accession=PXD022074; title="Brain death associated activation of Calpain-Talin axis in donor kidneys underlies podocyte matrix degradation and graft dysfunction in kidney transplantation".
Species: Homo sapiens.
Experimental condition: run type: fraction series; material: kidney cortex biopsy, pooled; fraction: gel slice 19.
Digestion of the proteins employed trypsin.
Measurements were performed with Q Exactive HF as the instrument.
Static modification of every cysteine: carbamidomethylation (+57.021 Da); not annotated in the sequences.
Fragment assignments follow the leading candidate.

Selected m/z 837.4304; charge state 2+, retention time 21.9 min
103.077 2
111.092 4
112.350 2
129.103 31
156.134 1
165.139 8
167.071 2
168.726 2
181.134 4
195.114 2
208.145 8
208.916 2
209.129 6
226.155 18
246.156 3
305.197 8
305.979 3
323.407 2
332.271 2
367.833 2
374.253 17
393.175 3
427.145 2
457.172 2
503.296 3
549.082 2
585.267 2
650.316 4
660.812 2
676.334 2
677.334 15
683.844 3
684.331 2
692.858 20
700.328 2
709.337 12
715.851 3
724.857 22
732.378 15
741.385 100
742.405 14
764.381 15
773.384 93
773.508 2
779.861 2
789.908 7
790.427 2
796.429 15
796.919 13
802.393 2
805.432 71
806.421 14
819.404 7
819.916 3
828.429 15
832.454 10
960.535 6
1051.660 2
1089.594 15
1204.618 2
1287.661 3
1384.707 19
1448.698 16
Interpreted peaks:
y(3) +ARK	374.253
y(4) +E	503.296
y(7) +SLE	832.454
y(8) +K	960.535
y(9) +E	1089.594
y(10) +D	1204.618
y(11)(2+) +M[Oxidation]	676.334
y(12) +P	1448.698
y(12)(2+)	724.857
y(13)(2+) +P	773.384
b(2) +KP	226.155
b(5) +PM[Oxidation]D	585.267
b(13)(2+)	764.381
y(1)-H2O	129.103
y(11)-CH4SO	1287.661
y(12)-CH4SO	1384.707
y(12)-CH4SO(2+)	692.858
y(12)-H2O(2+)	715.851
y(13)-CH4SO(2+)	741.385
b(2)-H2O	208.145
b(2)-NH3	209.129
b(3)-H2O	305.197
b(6)-CH4SO	650.316
b(12)-H2O(2+)	677.334
p-CH4SO(2+)	805.432
p-H2O(2+)	828.429
Possible identities: {"KPPM[Oxidation]DEKSLEEARK": "99%"}
PTMs: oxidation on M4; Formula: C70H120N20O25S; Share of listed intensity explained: 76%; Bonds covered: 10 of 13; Measured neutral mass: 1672.846 Da